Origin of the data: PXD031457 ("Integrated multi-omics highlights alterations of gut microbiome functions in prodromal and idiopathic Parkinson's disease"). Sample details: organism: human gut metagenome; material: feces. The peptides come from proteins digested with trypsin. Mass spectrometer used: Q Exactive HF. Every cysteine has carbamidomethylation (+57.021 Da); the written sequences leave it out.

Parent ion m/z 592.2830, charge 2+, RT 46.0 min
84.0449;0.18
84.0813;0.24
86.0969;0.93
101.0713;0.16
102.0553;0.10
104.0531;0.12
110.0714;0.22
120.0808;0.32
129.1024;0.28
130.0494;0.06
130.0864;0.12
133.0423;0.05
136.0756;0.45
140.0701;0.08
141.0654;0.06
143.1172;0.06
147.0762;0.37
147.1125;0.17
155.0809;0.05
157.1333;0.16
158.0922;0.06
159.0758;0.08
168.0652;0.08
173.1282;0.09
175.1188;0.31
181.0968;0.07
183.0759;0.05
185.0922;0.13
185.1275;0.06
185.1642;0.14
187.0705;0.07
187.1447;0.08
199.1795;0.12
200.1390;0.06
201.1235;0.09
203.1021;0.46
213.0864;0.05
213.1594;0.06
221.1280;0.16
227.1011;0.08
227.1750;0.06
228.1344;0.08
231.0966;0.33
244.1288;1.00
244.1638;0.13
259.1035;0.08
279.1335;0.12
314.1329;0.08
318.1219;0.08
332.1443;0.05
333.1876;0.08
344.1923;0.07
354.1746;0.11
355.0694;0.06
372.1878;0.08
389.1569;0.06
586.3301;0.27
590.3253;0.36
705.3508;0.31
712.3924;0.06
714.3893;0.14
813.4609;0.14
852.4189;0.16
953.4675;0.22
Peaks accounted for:
175.1188  y1 +R
333.1876  y3 +SA
590.3253  y6 +GSI
705.3508  y7 +D
852.4189  y8 +F
953.4675  y9 +T
231.0966  b2 +TE
332.1443  b3 +T
158.0922  y1-NH3
213.0864  b2-H2O
314.1329  b3-H2O
203.1021  a2
84.0449  immonium E-H2O
86.0969  immonium L/I
102.0553  immonium E
120.0808  immonium F
Likeliest peptide: TETFDGSISAR
Match probability: 0.99
Mods: none | Chemical formula: C49H78N14O20 | Explained intensity: 38% | Bond coverage: 6 of 10 | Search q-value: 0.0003 | Observed mass: 1182.551 Da